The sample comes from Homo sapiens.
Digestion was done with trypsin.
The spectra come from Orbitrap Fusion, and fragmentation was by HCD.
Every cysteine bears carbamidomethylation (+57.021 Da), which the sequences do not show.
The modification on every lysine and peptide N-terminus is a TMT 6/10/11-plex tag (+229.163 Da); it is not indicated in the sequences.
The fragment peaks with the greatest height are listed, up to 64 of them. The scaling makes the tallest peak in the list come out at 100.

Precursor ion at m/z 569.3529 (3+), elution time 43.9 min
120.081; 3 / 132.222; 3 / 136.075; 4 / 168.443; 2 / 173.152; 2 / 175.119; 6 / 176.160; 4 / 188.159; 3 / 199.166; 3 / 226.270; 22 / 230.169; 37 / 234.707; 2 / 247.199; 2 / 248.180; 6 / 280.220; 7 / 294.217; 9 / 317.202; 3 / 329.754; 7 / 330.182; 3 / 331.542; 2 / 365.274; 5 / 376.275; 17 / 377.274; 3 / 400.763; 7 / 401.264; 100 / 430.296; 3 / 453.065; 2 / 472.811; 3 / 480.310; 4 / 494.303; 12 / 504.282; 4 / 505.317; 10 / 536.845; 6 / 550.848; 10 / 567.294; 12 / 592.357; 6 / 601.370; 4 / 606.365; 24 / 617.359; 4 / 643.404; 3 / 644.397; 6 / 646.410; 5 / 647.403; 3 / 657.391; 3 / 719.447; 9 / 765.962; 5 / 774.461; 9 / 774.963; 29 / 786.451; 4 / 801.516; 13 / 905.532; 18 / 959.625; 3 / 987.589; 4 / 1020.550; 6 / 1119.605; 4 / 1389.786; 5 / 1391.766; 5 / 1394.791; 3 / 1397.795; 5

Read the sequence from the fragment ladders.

The 3+ precursor at m/z 569.3529 corresponds to a neutral mass of 1705.037 Da.

The y ladder begins at 19.018 (water plus a proton) and is read from the C-terminus:
y1 376.275: +357.257 = K(+229.16)
y2 505.317: +129.042 = E
y3 606.365: +101.048 = T
y4 719.447: +113.082 = L/I
y5 905.532: +186.085 = W
y6 1020.550: +115.018 = D
Delta (MH+ - last y): 685.49 = a gap that fits K(+229.16) + V, after taking off the terminal +229.16 (order open)

Partial sequence: [685.49 Da]DWLTEK. I and L are not distinguished.

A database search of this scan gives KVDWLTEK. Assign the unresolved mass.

685.49 = (tmt)-K(tmt)V (calculated 685.489)
Calculated mass 1705.038 Da; observed 1705.037 Da.

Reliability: 99%
Annotated peaks:
- 230.169: intact tag
- 294.217: b1(2+)
- 376.275: y1
- 401.264: b3(2+)
- 494.303: b4(2+)
- 505.317: y2
- 550.848: b5(2+)
- 601.370: b6(2+)
- 606.365: y3
- 719.447: y4
- 801.516: b3
- 905.532: y5
- 1020.550: y6